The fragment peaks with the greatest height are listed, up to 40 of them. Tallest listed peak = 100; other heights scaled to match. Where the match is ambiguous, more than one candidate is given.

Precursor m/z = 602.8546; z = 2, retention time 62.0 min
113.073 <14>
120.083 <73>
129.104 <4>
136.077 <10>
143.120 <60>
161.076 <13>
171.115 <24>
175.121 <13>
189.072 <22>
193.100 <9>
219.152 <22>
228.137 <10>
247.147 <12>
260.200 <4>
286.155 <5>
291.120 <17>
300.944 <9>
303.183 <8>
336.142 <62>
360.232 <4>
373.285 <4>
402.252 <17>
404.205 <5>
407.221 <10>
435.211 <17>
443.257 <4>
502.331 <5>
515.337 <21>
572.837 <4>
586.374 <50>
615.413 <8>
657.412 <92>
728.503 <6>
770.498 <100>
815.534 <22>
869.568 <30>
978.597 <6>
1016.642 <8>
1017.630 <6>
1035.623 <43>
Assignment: GMFVLAALVQR
Posterior probability: 99%
Runners-up: none
Modified residues: none; Chemical formula: C55H93N15O13S; Error: +12.3 ppm; Explained intensity: 68%; Specificity: one end was not made by the enzyme; Order taken from the database: G1-M2
Matched peaks: y1 +R (175.121); y2 +Q (303.183); y3 +V (402.252); y4 +L (515.337); y5 +A (586.374); y6 +A (657.412); y7 +L (770.498); y8 +V (869.568); y9 +F (1016.642); b2 +GM (189.072); b3 +F (336.142); b4 +V (435.211); y2-NH3 (286.155); a2 (161.076); internal-FV-CO (219.152); internal-VQ (228.137); internal-FV (247.147); internal-FVL (360.232); immonium F (120.083)

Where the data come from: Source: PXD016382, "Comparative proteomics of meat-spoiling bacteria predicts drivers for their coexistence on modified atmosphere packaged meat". Recorded for this sample: material: bacterial cells; medium: meat simulation medium; time: exponential growth phase. Proteolysis was carried out with trypsin. For these measurements the instrument was Q Exactive HF-X and fragmentation was done by HCD.